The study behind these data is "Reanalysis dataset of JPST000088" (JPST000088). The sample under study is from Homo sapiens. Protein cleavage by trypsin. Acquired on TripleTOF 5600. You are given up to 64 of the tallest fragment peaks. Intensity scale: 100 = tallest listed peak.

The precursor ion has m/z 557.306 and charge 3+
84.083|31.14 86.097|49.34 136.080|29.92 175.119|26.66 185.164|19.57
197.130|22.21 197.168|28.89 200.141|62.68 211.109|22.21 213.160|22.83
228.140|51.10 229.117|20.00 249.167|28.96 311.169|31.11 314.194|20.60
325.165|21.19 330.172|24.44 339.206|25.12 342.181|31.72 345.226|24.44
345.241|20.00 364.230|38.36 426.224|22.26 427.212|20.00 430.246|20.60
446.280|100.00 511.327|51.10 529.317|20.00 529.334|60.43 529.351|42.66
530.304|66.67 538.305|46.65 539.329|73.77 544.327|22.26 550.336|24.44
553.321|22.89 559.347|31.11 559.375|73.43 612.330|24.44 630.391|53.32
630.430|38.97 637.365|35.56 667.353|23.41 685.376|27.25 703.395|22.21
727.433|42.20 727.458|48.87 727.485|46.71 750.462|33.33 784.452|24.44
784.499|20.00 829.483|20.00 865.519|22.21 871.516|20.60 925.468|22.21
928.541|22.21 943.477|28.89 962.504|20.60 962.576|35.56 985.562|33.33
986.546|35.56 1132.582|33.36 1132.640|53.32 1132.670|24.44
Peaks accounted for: Imm-L/I (86.097); y1 (175.119); a2 (200.141); b2-17 (211.109); b2 (228.140); internal GPAL (339.206); b3 (342.181); y3 (345.226); y7(2+) (364.230); y4 (446.280); b5 (538.305); y5 (559.347); y6 (630.391); b6-18 (667.353); b6 (685.376); y7 (727.458); y9 (871.516); b10-18 (925.468); y10 (928.541); b10 (943.477); y11 (985.562); y12 (1132.640)
Candidate: NLNPVFGGSGPALTGLR [0.90]
Mods: none | Intensity explained: 39% | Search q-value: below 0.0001 | Species: Homo sapiens | Neutral mass: 1668.896 Da | Stretches of unproven order: N1-L2, P4-V5, S9-G10, G15-L16